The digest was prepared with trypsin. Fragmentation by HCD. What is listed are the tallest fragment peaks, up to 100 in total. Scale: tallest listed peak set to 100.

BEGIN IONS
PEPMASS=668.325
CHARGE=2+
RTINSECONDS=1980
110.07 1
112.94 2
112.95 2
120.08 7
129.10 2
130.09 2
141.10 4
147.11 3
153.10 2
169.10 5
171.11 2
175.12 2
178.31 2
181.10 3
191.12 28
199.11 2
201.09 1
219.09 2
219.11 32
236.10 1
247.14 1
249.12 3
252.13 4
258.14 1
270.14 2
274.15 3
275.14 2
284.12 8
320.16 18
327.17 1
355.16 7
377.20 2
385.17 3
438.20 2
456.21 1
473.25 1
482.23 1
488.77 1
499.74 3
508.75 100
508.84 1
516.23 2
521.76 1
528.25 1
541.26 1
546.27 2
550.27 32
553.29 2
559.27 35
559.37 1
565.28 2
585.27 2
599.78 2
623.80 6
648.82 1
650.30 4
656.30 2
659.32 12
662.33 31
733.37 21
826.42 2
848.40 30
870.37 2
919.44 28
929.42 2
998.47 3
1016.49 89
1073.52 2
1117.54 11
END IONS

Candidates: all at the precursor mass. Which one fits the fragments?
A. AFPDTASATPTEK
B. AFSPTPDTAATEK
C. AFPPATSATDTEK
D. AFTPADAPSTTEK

Best fit: D
Matched b and y fragment ions: 6 for A, 5 for B, 5 for C and 13 for D.

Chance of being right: 0.99
Ion assignments: 147.11 (y1) | 377.20 (y3) | 565.28 (y5) | 662.33 (y6) | 733.37 (y7) | 848.40 (y8) | 919.44 (y9) | 1016.49 (y10) | 508.75 (y10^2) | 1117.54 (y11) | 559.27 (y11^2) | 219.11 (b2) | 320.16 (b3) | 129.10 (y1-H2O) | 130.09 (y1-NH3) | 258.14 (y2-H2O) | 998.47 (y10-H2O) | 499.74 (y10-H2O^2) | 550.27 (y11-H2O^2) | 623.80 (y12-H2O^2) | 585.27 (b6-H2O) | 656.30 (b7-H2O) | 191.12 (a2) | 659.32 (prec-H2O^2) | 141.10 (internal PA-CO) | 169.10 (internal PA) | 171.11 (internal TP-CO) | 181.10 (internal TP-H2O) | 199.11 (internal TP) | 249.12 (internal FT) | 252.13 (internal TPA-H2O) | 270.14 (internal TPA) | 284.12 (internal PAD) | 355.16 (internal PADA) | 385.17 (internal TPAD) | 516.23 (internal PSTTE) | 120.08 (imm F)